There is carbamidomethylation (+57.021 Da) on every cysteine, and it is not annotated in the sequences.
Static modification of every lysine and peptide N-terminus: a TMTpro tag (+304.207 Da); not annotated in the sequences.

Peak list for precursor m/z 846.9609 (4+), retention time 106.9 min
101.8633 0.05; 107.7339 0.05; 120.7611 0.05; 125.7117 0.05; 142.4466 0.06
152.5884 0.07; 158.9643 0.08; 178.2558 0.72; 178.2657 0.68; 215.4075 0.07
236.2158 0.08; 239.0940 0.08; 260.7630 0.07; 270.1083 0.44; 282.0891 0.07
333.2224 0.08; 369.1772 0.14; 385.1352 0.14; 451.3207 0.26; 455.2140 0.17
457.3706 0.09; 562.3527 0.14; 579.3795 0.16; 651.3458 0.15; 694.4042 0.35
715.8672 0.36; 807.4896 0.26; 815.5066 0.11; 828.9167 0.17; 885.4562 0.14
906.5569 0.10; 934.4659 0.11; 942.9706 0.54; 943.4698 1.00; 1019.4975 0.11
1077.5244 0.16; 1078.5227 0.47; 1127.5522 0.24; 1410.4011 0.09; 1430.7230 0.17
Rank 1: ILFHGEGDQEPELDPGDVIIVLDQK
Probability correct: 99%
Molecular formula: C140[13C]14H244N32[15N]4O48
Monoisotopic mass: 3383.8110 Da
Precursor mass error: +1.0 ppm
Intensity explained: 61%
Bonds covered: 12 of 24
Protein: DnaJ homolog subfamily A member 4 (Dnaja4, Q9JMC3)
Order taken from the database: I1-H4, G5-Q9, P11-E12, P15-D17, V18-I20
Fragment annotation:
270.1083: internal DPG
369.1772: internal PGDV
385.1352: internal DPGD
451.3207: y1
455.2140: internal PELD
562.3527: y2-17
579.3795: y2
651.3458: b9(2+)
694.4042: y3
715.8672: b10(2+)
807.4896: y4
815.5066: b4
828.9167: b12(2+)
885.4562: b13(2+)
906.5569: y5
934.4659: b14-17(2+)
942.9706: b14(2+)
943.4698: b14(2+)+i
1077.5244: b17(2+)
1430.7230: b10

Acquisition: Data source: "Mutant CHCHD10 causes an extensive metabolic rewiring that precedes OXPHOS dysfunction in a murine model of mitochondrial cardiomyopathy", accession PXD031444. Sample organism: Mus musculus. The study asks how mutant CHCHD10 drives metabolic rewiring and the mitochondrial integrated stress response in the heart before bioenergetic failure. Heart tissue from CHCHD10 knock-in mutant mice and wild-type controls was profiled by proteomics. Enzyme used for proteolysis: trypsin. Run on Orbitrap Fusion Lumos, fragmented with HCD.